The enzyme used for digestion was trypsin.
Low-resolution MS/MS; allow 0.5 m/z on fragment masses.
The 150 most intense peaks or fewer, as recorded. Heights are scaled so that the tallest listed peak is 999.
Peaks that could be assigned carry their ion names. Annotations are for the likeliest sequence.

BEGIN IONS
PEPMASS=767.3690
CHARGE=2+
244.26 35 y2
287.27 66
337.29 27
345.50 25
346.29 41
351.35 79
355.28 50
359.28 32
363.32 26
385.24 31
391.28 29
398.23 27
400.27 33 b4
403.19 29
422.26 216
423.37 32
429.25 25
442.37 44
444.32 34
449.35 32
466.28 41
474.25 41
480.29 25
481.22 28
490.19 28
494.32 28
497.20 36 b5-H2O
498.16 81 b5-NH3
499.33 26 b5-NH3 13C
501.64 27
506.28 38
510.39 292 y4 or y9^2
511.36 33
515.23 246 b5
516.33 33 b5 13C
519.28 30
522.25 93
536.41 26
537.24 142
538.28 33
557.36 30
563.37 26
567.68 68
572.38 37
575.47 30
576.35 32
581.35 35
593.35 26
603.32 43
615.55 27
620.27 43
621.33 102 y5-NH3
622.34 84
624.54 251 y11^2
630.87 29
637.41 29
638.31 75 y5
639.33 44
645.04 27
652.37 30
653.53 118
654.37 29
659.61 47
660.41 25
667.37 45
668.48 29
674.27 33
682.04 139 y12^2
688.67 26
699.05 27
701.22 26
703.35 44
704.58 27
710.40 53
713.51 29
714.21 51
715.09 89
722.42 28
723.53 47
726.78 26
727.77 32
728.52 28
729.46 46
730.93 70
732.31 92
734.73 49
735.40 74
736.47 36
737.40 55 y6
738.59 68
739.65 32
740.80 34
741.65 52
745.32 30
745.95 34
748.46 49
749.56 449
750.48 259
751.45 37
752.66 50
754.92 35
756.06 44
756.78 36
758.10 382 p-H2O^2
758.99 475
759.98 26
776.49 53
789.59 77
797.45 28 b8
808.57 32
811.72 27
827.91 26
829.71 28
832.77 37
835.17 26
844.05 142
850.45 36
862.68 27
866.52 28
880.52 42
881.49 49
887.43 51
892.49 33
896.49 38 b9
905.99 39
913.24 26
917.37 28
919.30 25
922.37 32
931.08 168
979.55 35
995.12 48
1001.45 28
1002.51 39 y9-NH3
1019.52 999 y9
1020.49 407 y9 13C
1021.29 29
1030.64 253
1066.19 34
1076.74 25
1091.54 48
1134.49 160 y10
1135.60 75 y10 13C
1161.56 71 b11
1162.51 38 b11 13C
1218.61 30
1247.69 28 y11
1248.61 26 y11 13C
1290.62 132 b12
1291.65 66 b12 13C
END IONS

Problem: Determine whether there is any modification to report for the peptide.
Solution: No, there is none to report.

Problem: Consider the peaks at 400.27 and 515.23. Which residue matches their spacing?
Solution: Gap 114.96: aspartate (D), residue mass 115.03.

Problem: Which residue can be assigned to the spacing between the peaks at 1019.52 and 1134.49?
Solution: The interval measures 114.97 and matches aspartate (D), residue mass 115.03.

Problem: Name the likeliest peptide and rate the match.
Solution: NGDLDPNAVQHEPK (0.99)

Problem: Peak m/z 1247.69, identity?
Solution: m/z 1247.69 is identified as y11, representing the last 11 residues (LDPNAVQHEPK), charge 1+.

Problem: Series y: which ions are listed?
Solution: y2, y5, y6, y9, y10, y11 and y12.